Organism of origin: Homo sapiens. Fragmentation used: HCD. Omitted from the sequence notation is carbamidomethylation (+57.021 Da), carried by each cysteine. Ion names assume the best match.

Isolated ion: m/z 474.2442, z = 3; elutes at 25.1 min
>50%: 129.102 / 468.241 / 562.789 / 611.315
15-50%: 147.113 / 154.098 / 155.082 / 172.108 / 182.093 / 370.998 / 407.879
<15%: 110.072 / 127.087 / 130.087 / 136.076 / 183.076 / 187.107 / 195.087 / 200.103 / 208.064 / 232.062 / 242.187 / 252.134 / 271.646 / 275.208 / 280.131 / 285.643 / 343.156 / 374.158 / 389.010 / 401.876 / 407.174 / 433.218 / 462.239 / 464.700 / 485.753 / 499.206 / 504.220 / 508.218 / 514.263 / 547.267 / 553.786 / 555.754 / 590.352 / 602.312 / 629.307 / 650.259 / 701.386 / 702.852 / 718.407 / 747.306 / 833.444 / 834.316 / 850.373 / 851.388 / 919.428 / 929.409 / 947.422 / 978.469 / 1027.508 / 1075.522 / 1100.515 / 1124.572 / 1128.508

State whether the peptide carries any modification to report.
No.

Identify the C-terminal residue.
Lysine, i.e. K.

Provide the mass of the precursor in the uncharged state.
The calculation (m/z − 1.00728) × 3 returns 1419.711 Da.

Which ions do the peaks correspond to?
y1+ +K: 147.11
y2+ +K: 275.21
y5+ +DSL: 590.35
y6+ +Q: 718.41
y7+ +D: 833.44
y8++ +H: 485.75
y9++ +G: 514.26
y10+ +P: 1124.57
y10++: 562.79
y11++ +P: 611.32
y11+++: 407.88
b2+ +QA: 200.10
y1-H2O+: 129.10
y1-NH3+: 130.09
y6-NH3+: 701.39
y10-H2O++: 553.79
y11-H2O++: 602.31
b2-H2O+: 182.09
b2-NH3+: 183.08
b3-NH3+: 280.13
b5-H2O+: 433.22
b6-H2O++: 285.64
b7-H2O++: 343.16
b9-H2O++: 464.70
b10-H2O++: 508.22
b11-H2O+: 1128.51
a2+: 172.11
precursor-H2O+++: 468.24
int. PG-CO: 127.09
int. PG: 155.08
int. GH: 195.09
int. LK: 242.19
int. PPG: 252.13
int. PPGHD: 504.22
Imm-H: 110.07

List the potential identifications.
1. QAPPGHDQDSLKK | firm